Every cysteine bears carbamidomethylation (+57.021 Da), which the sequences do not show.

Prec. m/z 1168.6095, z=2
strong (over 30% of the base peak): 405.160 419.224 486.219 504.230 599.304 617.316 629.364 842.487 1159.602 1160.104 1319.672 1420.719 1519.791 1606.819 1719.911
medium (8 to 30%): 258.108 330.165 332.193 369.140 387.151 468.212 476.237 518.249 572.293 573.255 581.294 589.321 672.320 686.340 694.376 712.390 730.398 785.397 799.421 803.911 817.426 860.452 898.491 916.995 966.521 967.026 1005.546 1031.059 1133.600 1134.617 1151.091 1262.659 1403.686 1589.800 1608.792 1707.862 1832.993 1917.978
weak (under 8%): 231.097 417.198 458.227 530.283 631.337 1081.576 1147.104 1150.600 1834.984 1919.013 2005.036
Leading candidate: SSTEVLLSVTGEQYGRPISGQK (confidence 99%)
Modified residues: none | Formula: C100H166N28O36 | Calculated mass: 2335.2020 Da | Mass error: +1.1 ppm | Bond coverage: 16 of 21 | From protein: Stromal cell-derived factor 2 (SDF2, Q99470) | Position in protein: 153-174 | Protein's organism: Homo sapiens | Residues whose order the peaks leave open: G15-R16, P17-I18, G20-K22
Peak annotations:
332.193	y3
419.224	y4
629.364	y6
842.487	y8
1005.546	y9
1133.600	y10
1262.659	y11
1319.672	y12
1420.719	y13
1519.791	y14
1606.819	y15
803.911	y15^2
1719.911	y16
860.452	y16^2
1832.993	y17
916.995	y17^2
966.521	y18^2
1031.059	y19^2
1081.576	y20^2
405.160	b4
504.230	b5
617.316	b6
730.398	b7
817.426	b8
1707.862	b16
1917.978	b18
2005.036	b19
1403.686	y13-NH3
1589.800	y15-NH3
258.108	b3-H2O
387.151	b4-H2O
486.219	b5-H2O
599.304	b6-H2O
712.390	b7-H2O
799.421	b8-H2O
898.491	b9-H2O
476.237	a5
589.321	a6
1159.602	prec-H2O^2
1160.104	prec-NH3^2
231.097	internal TE
330.165	internal TEV
417.198	internal STEV
967.026	y18^2 isotope

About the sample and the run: The sample was obtained from Homo sapiens. Fragmentation = HCD.